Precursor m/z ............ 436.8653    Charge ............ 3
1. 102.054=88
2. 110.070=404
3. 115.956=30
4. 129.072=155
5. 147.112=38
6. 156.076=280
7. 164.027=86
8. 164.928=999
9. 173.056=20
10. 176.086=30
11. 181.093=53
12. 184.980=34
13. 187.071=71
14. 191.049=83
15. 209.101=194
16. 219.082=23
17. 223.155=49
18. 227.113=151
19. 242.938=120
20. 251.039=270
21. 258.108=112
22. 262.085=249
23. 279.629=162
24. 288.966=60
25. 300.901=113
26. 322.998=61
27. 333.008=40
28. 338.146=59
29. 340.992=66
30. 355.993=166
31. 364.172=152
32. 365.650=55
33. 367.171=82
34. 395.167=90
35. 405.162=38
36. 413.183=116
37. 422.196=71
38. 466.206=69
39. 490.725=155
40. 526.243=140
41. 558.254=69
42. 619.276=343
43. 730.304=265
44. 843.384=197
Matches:
1. AGEAHIGDGHHAH (prob. 99%)
PTMs: none
Formula: C54H77N21O18
Explained intensity: 53%
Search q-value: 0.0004
From protein: Reverse transcriptase domain-containing protein (HPBE_LOCUS8611, A0A183FMI4)
Specificity: one end was not made by the enzyme
Order not fixed by the main ion series: G2-E3, G7-D8, G9-H10
Fragment annotation:
156.076	y1
227.113	y2
364.172	y3
558.254	y5
279.629	y5++
730.304	y7
365.650	y7++
843.384	y8
422.196	y8++
490.725	y9++
526.243	y10++
619.276	y12++
413.183	y12+++
258.108	b3
466.206	b5
209.101	y2-H2O
173.056	internal GD
187.071	internal GE
338.146	internal EAH
395.167	internal GEAH
102.054	imm E
110.070	imm H

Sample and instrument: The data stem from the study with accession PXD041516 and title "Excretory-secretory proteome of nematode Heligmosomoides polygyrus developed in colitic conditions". The sample analysed here came from Heligmosomoides polygyrus bakeri. Conditions of this sample: material: excretory-secretory products; time: L4 stage (6 days post infection). Digest: trypsin. Run on LTQ Orbitrap Elite.